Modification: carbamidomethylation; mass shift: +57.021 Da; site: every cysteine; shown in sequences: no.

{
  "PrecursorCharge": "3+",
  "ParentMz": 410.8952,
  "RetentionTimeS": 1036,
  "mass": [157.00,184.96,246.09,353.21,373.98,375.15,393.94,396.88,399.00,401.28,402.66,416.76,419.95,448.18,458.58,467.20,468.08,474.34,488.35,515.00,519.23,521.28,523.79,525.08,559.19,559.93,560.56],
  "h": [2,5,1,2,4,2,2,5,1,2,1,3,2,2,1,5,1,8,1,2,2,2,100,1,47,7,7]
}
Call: IAVDSEKLAER - 99%
Modified residues: none; Formula: C52H91N15O19; Explained intensity: 75%; Bonds covered: 4 of 10; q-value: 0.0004; Neutral mass: 1229.664 Da
Peak annotations:
| m/z | ion |
|---|---|
| 523.79 | y(9)^2+ |
| 559.19 | y(10)^2+ |
| 474.34 | y(8)^2+ |
| 184.96 | b(2) |
| 416.76 | y(7)^2+ |

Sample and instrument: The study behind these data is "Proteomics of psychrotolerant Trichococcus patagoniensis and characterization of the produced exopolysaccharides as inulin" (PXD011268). Sample organism: Trichococcus patagoniensis. Cleaved with trypsin. Fragmentation: CID; instrument: LTQ Orbitrap. MS2 resolution: low (0.5 m/z tolerance).